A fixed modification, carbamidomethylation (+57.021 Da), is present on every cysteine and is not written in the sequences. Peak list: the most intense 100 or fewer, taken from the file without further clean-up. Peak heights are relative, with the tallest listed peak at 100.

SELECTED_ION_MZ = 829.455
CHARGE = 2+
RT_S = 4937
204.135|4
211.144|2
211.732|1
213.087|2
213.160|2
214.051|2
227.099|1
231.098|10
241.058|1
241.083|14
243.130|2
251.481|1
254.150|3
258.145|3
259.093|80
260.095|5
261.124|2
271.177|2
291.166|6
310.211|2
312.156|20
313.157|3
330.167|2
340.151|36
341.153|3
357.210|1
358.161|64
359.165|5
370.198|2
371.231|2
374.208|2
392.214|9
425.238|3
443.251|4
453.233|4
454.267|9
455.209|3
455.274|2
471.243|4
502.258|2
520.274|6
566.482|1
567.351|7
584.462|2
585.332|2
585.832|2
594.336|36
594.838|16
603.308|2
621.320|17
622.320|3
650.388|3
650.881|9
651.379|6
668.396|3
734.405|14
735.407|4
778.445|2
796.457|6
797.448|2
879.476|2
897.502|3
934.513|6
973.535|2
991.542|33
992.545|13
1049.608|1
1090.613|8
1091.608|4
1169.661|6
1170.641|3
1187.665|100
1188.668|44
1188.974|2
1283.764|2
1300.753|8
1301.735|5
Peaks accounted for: 204.135 = y2, 291.166 = y3, 392.214 = y4, 520.274 = y5, 621.320 = y6, 734.405 = y7, 934.513 = y8, 991.542 = y9, 1090.613 = y10, 1187.665 = y11, 594.336 = y11 2+, 1300.753 = y12, 650.881 = y12 2+, 259.093 = b2, 358.161 = b3, 471.243 = b4, 374.208 = y4-H2O, 502.258 = y5-H2O, 603.308 = y6-H2O, 973.535 = y9-H2O, 1169.661 = y11-H2O, 1170.641 = y11-NH3, 585.332 = y11-H2O 2+, 241.083 = b2-H2O, 340.151 = b3-H2O, 453.233 = b4-H2O, 231.098 = a2, 330.167 = a3, 443.251 = a4, 211.144 = internal LP, 213.160 = internal VL, 254.150 = internal PVG, 258.145 = internal GK(lac), 310.211 = internal VLP, 371.231 = internal GK(lac)L, 454.267 = internal PVGK(lac), 567.351 = internal PVGK(lac)L, 668.396 = internal PVGK(lac)LT, 260.095 = b2 isotope, 341.153 = b3-H2O isotope, 359.165 = b3 isotope, 455.274 = internal PVGK(lac) isotope, 585.832 = y11-H2O 2+ isotope, 594.838 = y11 2+ isotope, 622.320 = y6 isotope, 651.379 = y12 2+ isotope, 735.407 = y7 isotope, 992.545 = y9 isotope, 1091.608 = y10 isotope, 1188.668 = y11 isotope
Potential peptides:
#1 EEVLPVGK(lac)LTQTSGK (prob. 75%)
#2 another sequence or form (prob. 25%)
Neutral mass: 1656.895 Da

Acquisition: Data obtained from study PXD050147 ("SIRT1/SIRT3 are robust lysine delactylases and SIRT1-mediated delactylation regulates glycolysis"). The sample originates from Homo sapiens. Sample conditions: strain: HepG2; material: cells; health: hepatoblastoma; genotype: SIRT1 knockout; extract: lysine lactylation peptide enrichment (pan anti-Kla). Protein digestion was performed with trypsin. The measurements used Q Exactive HF as the mass spectrometer and HCD for fragmentation.